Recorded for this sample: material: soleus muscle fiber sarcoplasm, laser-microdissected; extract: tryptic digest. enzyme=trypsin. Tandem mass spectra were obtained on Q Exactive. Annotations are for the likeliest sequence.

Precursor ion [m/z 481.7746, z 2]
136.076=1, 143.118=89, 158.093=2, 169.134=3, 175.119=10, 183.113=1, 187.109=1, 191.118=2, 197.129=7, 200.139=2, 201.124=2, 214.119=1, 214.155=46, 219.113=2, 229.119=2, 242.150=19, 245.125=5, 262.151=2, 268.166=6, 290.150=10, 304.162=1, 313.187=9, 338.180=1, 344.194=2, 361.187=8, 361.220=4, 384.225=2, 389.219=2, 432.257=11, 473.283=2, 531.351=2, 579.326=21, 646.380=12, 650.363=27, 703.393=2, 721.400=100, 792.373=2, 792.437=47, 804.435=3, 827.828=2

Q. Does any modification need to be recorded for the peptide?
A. Affirmative: carbamidomethylation on the N-terminus.

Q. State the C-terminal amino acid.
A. It is arginine (R).

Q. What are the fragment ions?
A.
175.12,y1
262.15,y2
361.22,y3
432.26,y4
579.33,y5
650.36,y6
721.40,y7
792.44,y8
242.15,b2
313.19,b3
384.23,b4
158.09,y1-NH3
245.13,y2-NH3
344.19,y3-NH3
703.39,y7-H2O
143.12,a1
214.16,a2
187.11,VS internal
191.12,AF-CO internal
214.12,AAA internal
219.11,AF internal
290.15,AAF internal
361.19,AAAF internal
389.22,AFAV internal

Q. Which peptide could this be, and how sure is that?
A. [Carbamidomethyl]-LAAAFAVSR - 85%

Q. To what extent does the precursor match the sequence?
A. With a calculated m/z of 481.7745, the error comes to +0.1 ppm.

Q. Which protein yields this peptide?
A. Trifunctional enzyme subunit beta, mitochondrial (Hadhb, Q99JY0), residues 231 to 239.